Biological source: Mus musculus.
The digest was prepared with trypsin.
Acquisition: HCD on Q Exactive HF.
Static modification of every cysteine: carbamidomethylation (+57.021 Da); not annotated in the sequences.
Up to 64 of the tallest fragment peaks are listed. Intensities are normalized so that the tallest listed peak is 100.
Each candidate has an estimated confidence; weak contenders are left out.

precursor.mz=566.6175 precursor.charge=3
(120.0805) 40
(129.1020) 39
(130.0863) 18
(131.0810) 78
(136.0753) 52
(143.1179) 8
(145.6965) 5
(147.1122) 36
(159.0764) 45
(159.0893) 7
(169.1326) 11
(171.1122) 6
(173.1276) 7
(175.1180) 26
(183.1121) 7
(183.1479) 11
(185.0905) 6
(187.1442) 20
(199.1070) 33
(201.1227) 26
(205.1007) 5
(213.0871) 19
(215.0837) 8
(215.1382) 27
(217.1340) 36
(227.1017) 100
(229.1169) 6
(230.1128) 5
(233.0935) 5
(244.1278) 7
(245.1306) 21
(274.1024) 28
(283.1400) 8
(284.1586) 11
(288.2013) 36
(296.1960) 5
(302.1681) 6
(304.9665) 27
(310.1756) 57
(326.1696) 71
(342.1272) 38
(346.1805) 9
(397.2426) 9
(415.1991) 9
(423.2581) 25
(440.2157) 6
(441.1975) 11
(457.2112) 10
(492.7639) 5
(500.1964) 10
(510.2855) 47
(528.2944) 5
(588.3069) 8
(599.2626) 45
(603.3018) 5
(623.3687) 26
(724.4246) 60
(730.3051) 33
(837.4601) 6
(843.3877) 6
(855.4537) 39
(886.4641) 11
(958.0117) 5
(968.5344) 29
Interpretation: SADPEVMLMTLSLYK
Match probability: 99%
Other candidates: none
Modified residues: none
Error: -6.4 ppm
Explained intensity: 81%
Cleavages seen: 12 of 14
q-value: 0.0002
From protein: DNA excision repair protein ERCC-6-like (Ercc6l, Q8BHK9)
Location: 1222-1236
Species: Mus musculus
Measured neutral mass: 1696.831 Da
What each peak is: internal PE (227.1017) | a2 (131.0810) | internal PEV (326.1696) | y6 (724.4246) | y2 (310.1756) | Imm-Y (136.0753) | y4 (510.2855) | b2 (159.0764) | b6 (599.2626) | y1-H2O (129.1020) | y7 (855.4537) | internal DPE (342.1272) | y1 (147.1122) | internal ML-CO (217.1340) | internal PE-CO (199.1070) | b7 (730.3051) | y8 (968.5344) | b3 (274.1024) | internal TL (215.1382) | internal LS (201.1227) | y5 (623.3687) | y3 (423.2581) | internal ML (245.1306) | internal TL-CO (187.1442) | internal DP (213.0871) | y1-NH3 (130.0863) | internal DPEV (441.1975) | internal TLS-H2O (284.1586) | b5 (500.1964) | internal PEVM (457.2112) | internal LMT (346.1805) | internal MT-H2O (215.0837) | internal LS-H2O (183.1121) | internal LS-CO (173.1276) | y7-H2O (837.4601) | internal TLS (302.1681) | internal EV (229.1169) | b8 (843.3877) | internal DP-CO (185.0905) | internal MT-CO (205.1007) | internal MT (233.0935)